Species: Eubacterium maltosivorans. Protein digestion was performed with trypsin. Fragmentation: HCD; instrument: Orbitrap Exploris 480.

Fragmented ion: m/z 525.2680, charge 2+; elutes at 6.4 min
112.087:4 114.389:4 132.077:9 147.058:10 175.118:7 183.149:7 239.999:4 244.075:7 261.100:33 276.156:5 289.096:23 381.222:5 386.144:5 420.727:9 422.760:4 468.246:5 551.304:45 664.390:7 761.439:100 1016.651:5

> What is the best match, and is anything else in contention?
NC(+71.04)PLPAHAR [90%]

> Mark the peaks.
y1 = 175.12; y5 = 551.30; y5^2 = 276.16; y6 = 664.39; y7 = 761.44; y7^2 = 381.22; y8^2 = 468.25; b2 = 289.10; b3 = 386.14; a2 = 261.10; imm(R-NH3) = 112.09

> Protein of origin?
Indolepyruvate oxidoreductase subunit IorA (iorA, A0A4P9C6R8), residues 189 to 197.

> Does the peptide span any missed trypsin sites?
Missed cleavages: none.

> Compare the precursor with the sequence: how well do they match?
Expected m/z 525.2691; deviation -2.1 ppm.